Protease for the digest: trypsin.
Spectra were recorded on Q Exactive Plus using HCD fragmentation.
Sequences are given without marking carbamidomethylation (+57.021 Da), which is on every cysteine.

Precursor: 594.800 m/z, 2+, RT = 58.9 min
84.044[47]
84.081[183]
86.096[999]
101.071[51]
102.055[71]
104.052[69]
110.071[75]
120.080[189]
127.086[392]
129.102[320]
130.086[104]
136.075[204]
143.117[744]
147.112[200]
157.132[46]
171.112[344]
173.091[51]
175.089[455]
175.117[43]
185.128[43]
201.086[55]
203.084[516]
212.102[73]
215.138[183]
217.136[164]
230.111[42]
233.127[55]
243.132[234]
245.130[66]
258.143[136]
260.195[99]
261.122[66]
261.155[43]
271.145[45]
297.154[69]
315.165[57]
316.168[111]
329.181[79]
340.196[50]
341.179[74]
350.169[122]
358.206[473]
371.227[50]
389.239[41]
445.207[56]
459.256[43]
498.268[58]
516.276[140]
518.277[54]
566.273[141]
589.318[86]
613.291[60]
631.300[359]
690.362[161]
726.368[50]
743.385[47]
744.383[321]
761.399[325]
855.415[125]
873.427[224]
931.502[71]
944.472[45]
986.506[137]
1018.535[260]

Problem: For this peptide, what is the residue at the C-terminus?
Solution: The residue is lysine (K).

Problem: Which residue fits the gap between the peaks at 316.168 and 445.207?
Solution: The interval measures 129.039 and matches glutamate (E), residue mass 129.043.

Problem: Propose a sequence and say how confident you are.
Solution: AMIELDGTPNK
Probability correct: 0.99

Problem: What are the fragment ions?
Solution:
147.112: y1
261.155: y2
358.206: y3
459.256: y4
516.276: y5
631.300: y6
744.383: y7
873.427: y8
986.506: y9
203.084: b2
316.168: b3
445.207: b4
129.102: y1-H2O
130.086: y1-NH3
340.196: y3-H2O
341.179: y3-NH3
498.268: y5-H2O
613.291: y6-H2O
726.368: y7-H2O
855.415: y8-H2O
175.089: a2
212.102: PN internal
215.138: IE-CO internal
217.136: MI-CO internal
243.132: IE internal
245.130: MI internal
84.044: immonium E-H2O
84.081: immonium K-NH3
86.096: immonium L/I
102.055: immonium E
104.052: immonium M